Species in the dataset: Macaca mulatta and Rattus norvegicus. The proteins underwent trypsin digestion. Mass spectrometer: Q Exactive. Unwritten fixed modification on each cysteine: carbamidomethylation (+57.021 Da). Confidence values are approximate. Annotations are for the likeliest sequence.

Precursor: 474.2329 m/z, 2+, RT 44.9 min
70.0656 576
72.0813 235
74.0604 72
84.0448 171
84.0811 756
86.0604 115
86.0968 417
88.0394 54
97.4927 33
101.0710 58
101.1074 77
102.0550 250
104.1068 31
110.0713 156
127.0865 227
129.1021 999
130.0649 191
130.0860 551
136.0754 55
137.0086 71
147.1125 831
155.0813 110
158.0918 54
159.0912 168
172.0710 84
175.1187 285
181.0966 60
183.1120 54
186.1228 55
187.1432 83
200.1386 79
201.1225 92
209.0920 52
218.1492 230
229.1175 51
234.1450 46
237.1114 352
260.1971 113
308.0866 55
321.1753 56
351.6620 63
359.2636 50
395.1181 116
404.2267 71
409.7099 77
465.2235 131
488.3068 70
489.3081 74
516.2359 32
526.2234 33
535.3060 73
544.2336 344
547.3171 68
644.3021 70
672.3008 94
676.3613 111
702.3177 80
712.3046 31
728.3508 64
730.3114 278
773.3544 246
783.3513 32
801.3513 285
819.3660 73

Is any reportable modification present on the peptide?
No, none.

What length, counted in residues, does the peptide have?
7 residues long.

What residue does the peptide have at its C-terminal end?
Lysine (K).

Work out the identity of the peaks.
y1-H2O = 129.1021, y1 = 147.1125, imm(K-NH3) = 84.0811, y1-NH3 = 130.0860, b4 = 544.2336, b6 = 801.3513, b5 = 730.3114, a1 = 102.0550, a6 = 773.3544, y2 = 218.1492, imm(E-H2O) = 84.0448, imm(W) = 159.0912, precursor-H2O^2 = 465.2235, y2-NH3 = 201.1225, a5 = 702.3177, y2-H2O = 200.1386, y6^2 = 409.7099, imm(K) = 101.1074, y3 = 404.2267, y5-H2O = 644.3021, b4-H2O = 526.2234, a4 = 516.2359, b5-H2O = 712.3046

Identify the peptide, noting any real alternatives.
EREEWAK
Assignment confidence: 0.95

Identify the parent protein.
Cytochrome b-c1 complex subunit 7 (Uqcrb, K3W4V0, Rattus norvegicus), residues 104 to 110; the same sequence is also encoded elsewhere (other genes: 1).

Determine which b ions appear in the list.
b4, b5 and b6.

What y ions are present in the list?
y1, y2, y3 and y6.